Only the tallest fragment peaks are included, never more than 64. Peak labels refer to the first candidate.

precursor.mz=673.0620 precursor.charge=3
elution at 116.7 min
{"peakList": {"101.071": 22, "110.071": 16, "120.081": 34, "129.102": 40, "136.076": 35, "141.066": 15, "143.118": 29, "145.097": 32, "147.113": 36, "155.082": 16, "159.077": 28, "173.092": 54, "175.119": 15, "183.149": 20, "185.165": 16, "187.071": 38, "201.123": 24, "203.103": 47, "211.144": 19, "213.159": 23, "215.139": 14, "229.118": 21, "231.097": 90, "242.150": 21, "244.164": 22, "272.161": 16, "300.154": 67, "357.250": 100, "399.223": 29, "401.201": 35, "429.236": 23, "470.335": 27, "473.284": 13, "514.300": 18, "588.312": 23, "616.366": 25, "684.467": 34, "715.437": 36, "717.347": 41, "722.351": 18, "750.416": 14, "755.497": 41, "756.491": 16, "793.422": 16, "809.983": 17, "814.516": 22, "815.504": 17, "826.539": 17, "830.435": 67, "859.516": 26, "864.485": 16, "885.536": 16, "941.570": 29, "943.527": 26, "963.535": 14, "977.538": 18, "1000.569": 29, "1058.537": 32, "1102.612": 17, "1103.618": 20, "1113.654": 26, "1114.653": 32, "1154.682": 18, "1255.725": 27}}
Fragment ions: y1 (147.113) | y3 (357.250) | y4 (470.335) | y6 (684.467) | y7 (755.497) | y8 (826.539) | y9 (941.570) | y12 (1154.682) | y13 (1255.725) | y16++ (809.983) | y17++ (859.516) | b2 (187.071) | b3 (300.154) | b4 (399.223) | b10 (977.538) | y1-H2O (129.102) | a2 (159.077) | a3 (272.161) | immonium H (110.071)
Assignment: ADIVILHTGGVDAATLLPLK
Match confidence: almost certain
Lower-ranked matches: none
Molecular formula: C92H157N23O27 | Theoretical neutral mass: 2016.1619 Da | Intensity explained: 35% | From protein: Glycosyl transferase (Sulfolipid biosynthesis) protein (sqdD, Q1MC66)
Likely also present: TELDAVVALVDAK, charge 2, m/z 672.37; its peaks: b2 (231.097) | y6 (616.366) | y7 (715.437) | y9 (885.536) | y10 (1000.569) | y11 (1113.654)

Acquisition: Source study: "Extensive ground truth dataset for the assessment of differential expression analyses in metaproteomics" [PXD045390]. Proteolysis was carried out with trypsin. Acquired on Orbitrap Exploris 480 with HCD.